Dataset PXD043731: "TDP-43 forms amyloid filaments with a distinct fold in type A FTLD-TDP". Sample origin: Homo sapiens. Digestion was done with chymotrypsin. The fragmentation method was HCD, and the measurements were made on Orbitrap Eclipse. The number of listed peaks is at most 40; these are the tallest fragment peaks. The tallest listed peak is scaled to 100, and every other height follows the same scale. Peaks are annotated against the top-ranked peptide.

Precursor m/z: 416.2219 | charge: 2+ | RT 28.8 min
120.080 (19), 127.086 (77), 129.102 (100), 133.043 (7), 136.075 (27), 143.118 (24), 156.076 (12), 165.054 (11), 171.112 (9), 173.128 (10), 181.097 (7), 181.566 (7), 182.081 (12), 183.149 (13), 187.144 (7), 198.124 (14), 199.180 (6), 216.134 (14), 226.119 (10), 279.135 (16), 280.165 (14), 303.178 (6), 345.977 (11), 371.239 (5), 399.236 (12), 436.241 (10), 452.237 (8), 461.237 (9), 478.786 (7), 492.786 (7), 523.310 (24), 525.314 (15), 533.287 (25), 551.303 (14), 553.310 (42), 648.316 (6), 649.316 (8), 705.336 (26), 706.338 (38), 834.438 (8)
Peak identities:
m/z 553.310: b5
m/z 136.075: imm(Y)
m/z 279.135: y2
m/z 525.314: a5
m/z 399.236: b3
m/z 182.081: y1
m/z 371.239: a3
Possible peptides:
1) RIEPGPY 0.90
PTMs: none
Theoretical neutral mass: 830.4287 Da
Mass error: +0.7 ppm
Intensity explained: 19%
Bond coverage: 3 of 6
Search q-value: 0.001
Source protein: E3 ubiquitin-protein ligase HECW2 (HECW2, Q9P2P5)
Taxon: Homo sapiens
Observed mass: 830.429 Da
Order taken from the database: R1-E3, P4-G5